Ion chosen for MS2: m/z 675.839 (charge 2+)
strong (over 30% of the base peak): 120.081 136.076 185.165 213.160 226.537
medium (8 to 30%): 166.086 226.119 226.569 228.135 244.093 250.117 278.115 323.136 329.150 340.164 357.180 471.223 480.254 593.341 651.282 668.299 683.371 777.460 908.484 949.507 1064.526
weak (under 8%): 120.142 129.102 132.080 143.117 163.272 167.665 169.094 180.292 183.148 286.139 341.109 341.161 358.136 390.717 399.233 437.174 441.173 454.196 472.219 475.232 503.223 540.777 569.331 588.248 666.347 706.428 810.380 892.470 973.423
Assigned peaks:
y1 166.086
y2 329.150
y5 668.299
b2 213.160
b5 569.331
b6 683.371
b8 908.484
y5-NH3 651.282
b6-NH3 666.347
a2 185.165
internal PQ 226.119
internal LN 228.135
internal NE 244.093
internal NY-CO 250.117
internal NY 278.115
internal NPQ 340.164
internal NEN 358.136
internal LNEN 471.223
internal PQNY 503.223
imm(F) 120.081
imm(Y) 136.076
Proposed peptide: LVLNENPQNYF
ID confidence: 99%
Mods: none; Chemical formula: C62H91N15O19; Calculated mass: 1349.6616 Da; Bonds covered: 6 of 10; Specificity: one end was not made by the enzyme; Order taken from the database: L1-V2, L3-E5, P7-Q8

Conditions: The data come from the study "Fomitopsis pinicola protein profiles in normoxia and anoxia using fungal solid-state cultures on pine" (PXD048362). Origin (species): Fomitopsis pinicola. Enzymatic digestion was performed using trypsin. Acquired on Orbitrap Exploris 480.